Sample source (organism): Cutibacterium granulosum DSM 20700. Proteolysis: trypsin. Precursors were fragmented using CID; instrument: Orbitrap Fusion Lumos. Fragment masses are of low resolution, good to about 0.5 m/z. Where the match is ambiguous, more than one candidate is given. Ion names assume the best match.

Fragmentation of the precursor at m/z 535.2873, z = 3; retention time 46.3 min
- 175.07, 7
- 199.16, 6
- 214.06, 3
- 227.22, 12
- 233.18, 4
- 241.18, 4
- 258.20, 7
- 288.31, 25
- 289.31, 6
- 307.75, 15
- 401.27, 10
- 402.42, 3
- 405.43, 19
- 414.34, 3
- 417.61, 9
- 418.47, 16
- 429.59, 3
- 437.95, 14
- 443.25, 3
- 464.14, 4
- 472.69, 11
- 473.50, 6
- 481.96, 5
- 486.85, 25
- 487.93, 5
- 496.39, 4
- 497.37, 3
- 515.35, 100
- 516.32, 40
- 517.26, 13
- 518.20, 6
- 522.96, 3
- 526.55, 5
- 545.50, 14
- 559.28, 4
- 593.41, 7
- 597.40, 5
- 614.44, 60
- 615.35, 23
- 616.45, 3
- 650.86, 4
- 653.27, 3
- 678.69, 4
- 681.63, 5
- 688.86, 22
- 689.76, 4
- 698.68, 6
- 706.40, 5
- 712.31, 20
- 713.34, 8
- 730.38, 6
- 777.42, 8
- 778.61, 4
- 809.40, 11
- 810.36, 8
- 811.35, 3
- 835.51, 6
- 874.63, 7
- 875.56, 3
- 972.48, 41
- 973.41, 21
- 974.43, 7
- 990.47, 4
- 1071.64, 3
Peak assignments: {"y4": 515.35, "y5": 614.44, "b8-H2O": 972.48, "y4 isotope": 516.32, "y2": 288.31, "b8-H2O isotope": 973.41, "b6-H2O": 712.31, "b7-H2O(2+)": 405.43, "y5(2+)": 307.75, "y7(2+)": 437.95, "b9(2+)": 545.50, "b7-H2O": 809.40, "y3": 401.27, "y6": 777.42, "y1": 175.07, "y4(2+)": 258.20, "y7": 874.63, "b6": 730.38, "y11(2+)": 681.63, "y6 isotope": 778.61, "b8": 990.47, "y3 isotope": 402.42, "b7(2+)": 414.34, "y7 isotope": 875.56}
Putative IDs:
  ELTRDDPYVNILR (prob. 99%)
Mods: none; Formula: C70H114N20O23; Intensity explained: 61%; Measured neutral mass: 1602.840 Da